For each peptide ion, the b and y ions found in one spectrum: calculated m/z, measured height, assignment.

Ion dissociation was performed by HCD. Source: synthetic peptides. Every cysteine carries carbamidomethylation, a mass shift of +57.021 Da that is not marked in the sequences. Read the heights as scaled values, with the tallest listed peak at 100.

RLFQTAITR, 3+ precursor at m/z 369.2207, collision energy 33
561.3355 (15) y5
545.3195 (10) b4
460.2878 (21) y4
417.2609 (29) b3
389.2507 (43) y3
276.1666 (39) y2
270.1924 (23) b2
175.1190 (100) y1

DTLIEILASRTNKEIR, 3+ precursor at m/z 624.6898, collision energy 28
1327.7216 (1) b12
879.0176 (1) y15^2+
869.4979 (1) b8
849.4753 (1) b15^2+
828.4938 (25) y14^2+
798.4608 (1) b7
792.9332 (2) b14^2+
771.9517 (65) y13^2+
760.4312 (1) y6
715.4097 (100) y12^2+
685.3767 (3) b6
659.3835 (1) y5
650.8884 (34) y11^2+
594.3464 (28) y10^2+
572.2926 (5) b5
537.8044 (18) y9^2+
502.2858 (6) y8^2+
458.7698 (2) y7^2+
443.2500 (9) b4
417.2456 (1) y3
380.7192 (1) y6^2+
330.1660 (24) b3
288.2030 (8) y2
273.1739 (1) y4^2+
217.0819 (18) b2
175.1190 (1) y1

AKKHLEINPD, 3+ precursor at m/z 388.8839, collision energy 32
820.5040 (20) b7
707.4199 (36) b6
467.7771 (37) b8^2+
410.7556 (41) b7^2+
354.2136 (34) b6^2+
231.0975 (100) y2
200.1394 (18) b2
134.0448 (41) y1